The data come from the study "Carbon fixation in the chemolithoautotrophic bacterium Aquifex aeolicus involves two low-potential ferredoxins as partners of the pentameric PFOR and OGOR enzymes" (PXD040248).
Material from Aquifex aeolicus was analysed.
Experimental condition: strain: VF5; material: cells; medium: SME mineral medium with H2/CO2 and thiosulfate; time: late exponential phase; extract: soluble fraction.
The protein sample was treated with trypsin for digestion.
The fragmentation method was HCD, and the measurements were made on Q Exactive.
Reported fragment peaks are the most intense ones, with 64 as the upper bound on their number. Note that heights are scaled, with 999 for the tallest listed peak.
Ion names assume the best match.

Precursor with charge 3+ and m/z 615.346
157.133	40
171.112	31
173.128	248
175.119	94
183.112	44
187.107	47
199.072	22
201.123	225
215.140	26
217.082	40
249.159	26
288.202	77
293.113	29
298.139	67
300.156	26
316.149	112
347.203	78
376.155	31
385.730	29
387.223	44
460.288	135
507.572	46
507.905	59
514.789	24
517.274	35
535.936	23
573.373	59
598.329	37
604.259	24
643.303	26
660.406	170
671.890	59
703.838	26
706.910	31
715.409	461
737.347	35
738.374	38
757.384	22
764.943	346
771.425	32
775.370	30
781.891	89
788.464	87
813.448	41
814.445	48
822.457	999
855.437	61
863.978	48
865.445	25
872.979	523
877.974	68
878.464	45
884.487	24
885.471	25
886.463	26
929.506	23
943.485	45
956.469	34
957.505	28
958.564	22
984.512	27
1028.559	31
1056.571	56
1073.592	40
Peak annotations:
y15++	822.457
y16++	872.979
y13++	715.409
y14++	764.943
a2	173.128
b2	201.123
y6	660.406
y4	460.288
b3	316.149
y1	175.119
y7	788.464
y3	347.203
b3-H2O	298.139
y5	573.373
y12++	671.890
b10	1056.571
y16-H2O++	863.978
int. VS	187.107
b9	943.485
b2-H2O	183.112
y15-H2O++	813.448
int. TD	217.082
y10	1073.592
int. GI	171.112
y7-H2O++	385.730
b8	886.463
int. TD-H2O	199.072
y9	958.564
Ranking: {"VTDVSLRDGIQSLLATR": "very strong"}
Modified residues: none
Elemental formula: C78H138N24O27
Calculated mass: 1843.0163 Da
Bond coverage: 14 of 16
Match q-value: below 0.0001
Taxon: Aquifex aeolicus
Observed mass: 1843.016 Da
Order not shown by the fragments: L6-R7, A15-T16